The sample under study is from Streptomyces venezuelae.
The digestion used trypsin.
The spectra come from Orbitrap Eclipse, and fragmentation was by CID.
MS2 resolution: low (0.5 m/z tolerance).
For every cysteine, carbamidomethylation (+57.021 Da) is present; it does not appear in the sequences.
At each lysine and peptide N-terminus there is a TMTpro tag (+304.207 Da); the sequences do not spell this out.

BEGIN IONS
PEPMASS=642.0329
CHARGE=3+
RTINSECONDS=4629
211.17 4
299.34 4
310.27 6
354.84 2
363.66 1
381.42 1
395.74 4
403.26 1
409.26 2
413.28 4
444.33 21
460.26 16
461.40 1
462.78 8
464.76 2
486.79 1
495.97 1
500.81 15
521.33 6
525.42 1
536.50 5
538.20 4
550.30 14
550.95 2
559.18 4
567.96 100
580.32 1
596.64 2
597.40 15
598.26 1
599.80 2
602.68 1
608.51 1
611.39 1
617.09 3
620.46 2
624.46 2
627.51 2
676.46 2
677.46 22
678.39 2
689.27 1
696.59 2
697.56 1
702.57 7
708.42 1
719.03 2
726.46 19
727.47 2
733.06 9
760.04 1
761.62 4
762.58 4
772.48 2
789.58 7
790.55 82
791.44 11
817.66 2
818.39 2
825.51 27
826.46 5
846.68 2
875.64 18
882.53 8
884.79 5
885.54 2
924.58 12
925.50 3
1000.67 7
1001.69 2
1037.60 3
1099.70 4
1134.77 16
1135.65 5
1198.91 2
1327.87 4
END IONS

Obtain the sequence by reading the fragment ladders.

In neutral form, the 3+ precursor at m/z 642.0329 has a mass of 1923.077 Da.

The y series is read from the C-terminus and starts from water plus a proton (19.018):
y? 460.26: +441.24 = a gap, not read here
y? 597.40: +137.14 = H
y? 726.46: +129.06 = E
y? 825.51: +99.05 = V
y? 924.58: +99.07 = V
y? 1037.60: +113.02 = L/I
y? 1134.77: +97.17 = P
Last y -> MH+ (whole peptide): 789.31 = a gap, not read here

With a proton (1.007) as the starting point, the b ladder from the N-terminus reads:
b2 521.33: +520.32 = a gap that fits D + T, or E + S, after taking off the terminal +304.21 (order open)
b3 620.46: +99.13 = V
b4 677.46: +57.00 = G
b5 790.55: +113.09 = L/I
b7 1000.67: +210.12 = a gap that fits L/I + P (order open)
b8 1099.70: +99.03 = V
b10 1327.87: +228.17 = a gap that fits D + L/I, or E + V, or M + P, or N + N (order open)

Combined: [520.32]VGLPLVVEH[441.24]. These steps give only the mass of each gap. Any L could be I.

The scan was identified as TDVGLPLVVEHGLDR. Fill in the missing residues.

520.32 Da is [+304.2071]-TD, whose residues add up to 520.282.
441.24 Da is GLDR, whose residues add up to 441.234.
Its calculated mass is 1923.075 Da, and the precursor gives 1923.077.

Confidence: near certain, 99%
Annotation: {"567.96": "y10(2+)", "790.55": "b5", "825.51": "y7", "677.46": "b4", "444.33": "b6(2+)", "726.46": "y6", "875.64": "b14(2+)", "1134.77": "y10", "460.26": "y4", "500.81": "b7(2+)", "597.40": "y5", "550.30": "b8(2+)", "924.58": "y8", "791.44": "b5 isotope", "733.06": "b11(2+)", "1000.67": "b7", "702.57": "y13(2+)", "521.33": "b2", "1135.65": "y10 isotope", "826.46": "y7 isotope", "761.62": "b12(2+)", "299.34": "y5(2+)", "1327.87": "b10", "413.28": "y7(2+)", "1099.70": "b8", "925.50": "y8 isotope", "1037.60": "y9", "678.39": "b4 isotope", "624.46": "y11(2+)", "772.48": "b5-18", "620.46": "b3", "727.47": "y6 isotope", "1001.69": "b7 isotope", "598.26": "y5 isotope", "461.40": "y4 isotope"}